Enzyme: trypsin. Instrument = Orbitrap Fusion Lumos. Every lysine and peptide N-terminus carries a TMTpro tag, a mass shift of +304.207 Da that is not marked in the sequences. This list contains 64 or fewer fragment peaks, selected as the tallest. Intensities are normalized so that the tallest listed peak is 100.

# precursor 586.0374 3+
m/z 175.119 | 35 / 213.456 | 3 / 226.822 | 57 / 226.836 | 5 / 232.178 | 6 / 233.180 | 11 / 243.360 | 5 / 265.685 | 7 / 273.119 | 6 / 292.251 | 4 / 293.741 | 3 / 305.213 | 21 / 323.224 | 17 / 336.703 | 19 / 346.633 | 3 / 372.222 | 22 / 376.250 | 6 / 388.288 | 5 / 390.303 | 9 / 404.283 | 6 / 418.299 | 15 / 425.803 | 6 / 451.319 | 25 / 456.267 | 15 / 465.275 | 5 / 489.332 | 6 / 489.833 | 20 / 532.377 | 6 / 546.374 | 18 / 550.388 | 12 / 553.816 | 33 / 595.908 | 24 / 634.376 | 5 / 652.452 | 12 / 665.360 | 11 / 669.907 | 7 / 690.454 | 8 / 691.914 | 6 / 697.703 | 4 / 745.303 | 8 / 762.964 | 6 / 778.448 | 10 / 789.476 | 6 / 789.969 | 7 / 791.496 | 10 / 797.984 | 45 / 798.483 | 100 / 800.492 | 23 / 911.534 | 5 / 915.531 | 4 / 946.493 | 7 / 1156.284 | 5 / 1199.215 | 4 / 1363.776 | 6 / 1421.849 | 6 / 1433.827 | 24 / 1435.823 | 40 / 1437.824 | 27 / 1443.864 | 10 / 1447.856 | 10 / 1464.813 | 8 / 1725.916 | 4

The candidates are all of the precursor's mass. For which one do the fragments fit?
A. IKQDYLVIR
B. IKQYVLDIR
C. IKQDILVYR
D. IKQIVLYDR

D
Matching the b and y ions to the spectrum gives 7 for A, 7 for B, 7 for C and 11 for D.

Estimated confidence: very high
Annotated peaks:
175.119  y1
273.119  y2-NH3
305.213  whole tag
390.303  a1
418.299  b1
425.803  b2(2+)
489.833  b3(2+)
546.374  b4(2+)
595.908  b5(2+)
652.452  b6(2+)
665.360  y5
669.907  y8(2+)
778.448  y6
791.496  b8(2+)